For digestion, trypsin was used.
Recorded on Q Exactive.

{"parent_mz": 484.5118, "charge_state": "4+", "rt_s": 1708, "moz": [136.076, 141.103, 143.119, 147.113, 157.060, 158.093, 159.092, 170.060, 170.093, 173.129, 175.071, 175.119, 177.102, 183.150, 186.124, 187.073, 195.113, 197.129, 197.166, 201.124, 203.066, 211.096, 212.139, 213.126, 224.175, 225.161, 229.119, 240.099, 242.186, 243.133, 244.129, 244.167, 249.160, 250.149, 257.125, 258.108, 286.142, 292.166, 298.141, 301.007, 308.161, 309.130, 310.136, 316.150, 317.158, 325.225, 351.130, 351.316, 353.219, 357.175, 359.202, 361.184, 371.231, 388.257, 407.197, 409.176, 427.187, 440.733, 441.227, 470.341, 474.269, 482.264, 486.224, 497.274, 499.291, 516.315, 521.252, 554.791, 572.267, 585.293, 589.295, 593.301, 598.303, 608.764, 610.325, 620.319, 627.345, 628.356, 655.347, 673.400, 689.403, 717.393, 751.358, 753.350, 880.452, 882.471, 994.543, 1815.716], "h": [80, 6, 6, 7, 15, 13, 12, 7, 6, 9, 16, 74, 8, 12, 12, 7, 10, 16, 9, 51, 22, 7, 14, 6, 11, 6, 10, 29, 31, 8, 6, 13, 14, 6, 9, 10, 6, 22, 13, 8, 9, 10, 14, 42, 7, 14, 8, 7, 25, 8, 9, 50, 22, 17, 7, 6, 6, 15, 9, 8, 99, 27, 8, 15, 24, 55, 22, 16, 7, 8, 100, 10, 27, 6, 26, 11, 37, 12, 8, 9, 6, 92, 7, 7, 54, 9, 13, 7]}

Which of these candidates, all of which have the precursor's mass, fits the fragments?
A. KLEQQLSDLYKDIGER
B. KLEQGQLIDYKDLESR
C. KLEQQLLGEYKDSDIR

Candidate A, KLEQQLSDLYKDIGER.

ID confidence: 99%
Peak identities: [(136.08, "imm Y"), (158.09, "y1-NH3"), (173.13, "internal LS-CO"), (175.07, "internal SD-CO"), (175.12, "y1"), (187.07, "internal GE"), (201.12, "internal LS"), (203.07, "internal SD"), (224.18, "b2-H2O"), (225.16, "b2-NH3"), (229.12, "internal DL"), (240.10, "internal EQ-H2O"), (242.19, "b2"), (243.13, "internal LE"), (244.13, "internal KD"), (250.15, "b4^2+"), (257.13, "internal QQ"), (258.11, "internal EQ"), (286.14, "y5-H2O^2+"), (292.17, "internal YK"), (298.14, "internal LSD-H2O"), (316.15, "internal LSD"), (353.22, "b3-H2O"), (359.20, "y6^2+"), (361.18, "y3"), (371.23, "b3"), (407.20, "internal YKD"), (440.73, "y7^2+"), (474.27, "y4"), (482.26, "b4-NH3"), (497.27, "y8^2+"), (499.29, "b4"), (554.79, "y9^2+"), (572.27, "y5-NH3"), (589.30, "y5"), (598.30, "y10^2+"), (610.33, "b5-NH3"), (627.35, "b5"), (717.39, "y6"), (880.45, "y7")]